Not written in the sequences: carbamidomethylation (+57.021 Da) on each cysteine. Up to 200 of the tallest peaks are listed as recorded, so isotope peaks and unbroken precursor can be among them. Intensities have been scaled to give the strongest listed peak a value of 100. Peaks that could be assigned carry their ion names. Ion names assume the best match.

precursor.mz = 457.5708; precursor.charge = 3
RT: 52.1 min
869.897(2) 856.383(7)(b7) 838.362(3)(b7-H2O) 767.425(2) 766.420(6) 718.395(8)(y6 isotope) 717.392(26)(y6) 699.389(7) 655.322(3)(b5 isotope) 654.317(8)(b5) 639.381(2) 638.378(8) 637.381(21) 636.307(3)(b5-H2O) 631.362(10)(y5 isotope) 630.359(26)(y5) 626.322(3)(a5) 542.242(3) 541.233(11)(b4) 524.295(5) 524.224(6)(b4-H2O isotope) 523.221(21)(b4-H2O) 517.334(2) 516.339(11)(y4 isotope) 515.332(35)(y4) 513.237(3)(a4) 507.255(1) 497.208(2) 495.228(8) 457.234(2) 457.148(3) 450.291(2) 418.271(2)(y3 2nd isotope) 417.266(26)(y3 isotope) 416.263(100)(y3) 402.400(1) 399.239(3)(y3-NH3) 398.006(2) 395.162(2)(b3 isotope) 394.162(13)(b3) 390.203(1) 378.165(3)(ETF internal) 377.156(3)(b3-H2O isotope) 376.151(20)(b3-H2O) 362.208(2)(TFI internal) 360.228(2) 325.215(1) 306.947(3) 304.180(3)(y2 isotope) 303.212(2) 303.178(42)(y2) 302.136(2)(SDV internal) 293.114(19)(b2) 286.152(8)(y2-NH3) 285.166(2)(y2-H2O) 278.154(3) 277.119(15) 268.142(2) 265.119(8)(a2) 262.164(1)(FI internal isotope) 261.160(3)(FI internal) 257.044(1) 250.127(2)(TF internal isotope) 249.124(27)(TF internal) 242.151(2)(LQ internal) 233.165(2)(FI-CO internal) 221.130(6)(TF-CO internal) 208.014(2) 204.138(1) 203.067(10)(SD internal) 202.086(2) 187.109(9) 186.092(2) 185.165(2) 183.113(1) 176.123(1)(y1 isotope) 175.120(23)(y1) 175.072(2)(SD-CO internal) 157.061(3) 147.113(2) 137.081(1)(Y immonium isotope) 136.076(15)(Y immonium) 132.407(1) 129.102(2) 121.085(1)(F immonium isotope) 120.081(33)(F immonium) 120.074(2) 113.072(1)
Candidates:
- YETFISDVLQR, probability 0.99
Monoisotopic mass: 1369.6878 Da; Precursor mass error: +2.0 ppm; Share of listed intensity explained: 80%; Bond coverage: 9 of 10; Protein match: Protein UXT (UXT, Q9UBK9); Location: 20-30; Taxon: Homo sapiens; Observed mass: 1369.691 Da

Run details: The sample was obtained from Homo sapiens. The digestion used trypsin. Frag. method: HCD.